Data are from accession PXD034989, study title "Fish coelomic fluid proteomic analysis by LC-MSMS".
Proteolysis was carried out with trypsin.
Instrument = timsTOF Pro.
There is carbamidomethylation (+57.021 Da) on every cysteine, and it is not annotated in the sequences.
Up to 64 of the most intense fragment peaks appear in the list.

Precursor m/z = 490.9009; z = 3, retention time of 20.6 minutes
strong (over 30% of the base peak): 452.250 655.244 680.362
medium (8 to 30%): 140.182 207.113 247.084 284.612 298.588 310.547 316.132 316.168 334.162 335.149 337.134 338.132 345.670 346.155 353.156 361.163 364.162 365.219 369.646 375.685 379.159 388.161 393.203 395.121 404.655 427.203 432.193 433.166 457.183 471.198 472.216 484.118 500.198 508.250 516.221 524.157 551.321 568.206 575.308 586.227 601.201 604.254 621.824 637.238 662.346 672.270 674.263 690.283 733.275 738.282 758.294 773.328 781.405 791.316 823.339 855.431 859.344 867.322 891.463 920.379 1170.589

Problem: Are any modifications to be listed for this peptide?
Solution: Nope.

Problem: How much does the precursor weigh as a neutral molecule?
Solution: It is 1469.681 Da, since (m/z − 1.00728) × 3 gives that value.

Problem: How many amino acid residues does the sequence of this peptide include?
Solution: The peptide has 13 residues.

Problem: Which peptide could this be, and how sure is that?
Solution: {"QSHYSSTEVSFAK": "very strong, 99%"}

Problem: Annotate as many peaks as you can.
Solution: b3-H2O at 335.149, b6-NH3²⁺ at 337.134, internal YSS at 338.132, b3 at 353.156, y3 at 365.219, internal SHY at 388.161, y4 at 452.250, b4 at 516.221, y5 at 551.321, b5-NH3 at 586.227, y6-H2O at 662.346, b6-H2O at 672.270, y6 at 680.362, b6 at 690.283, b7-H2O at 773.328, y7 at 781.405, b7 at 791.316, b8 at 920.379

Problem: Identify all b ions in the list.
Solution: b3, b4, b6, b7 and b8.

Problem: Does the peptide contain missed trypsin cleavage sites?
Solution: Missed cleavages: none.

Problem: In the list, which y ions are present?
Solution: y3, y4, y5, y6 and y7.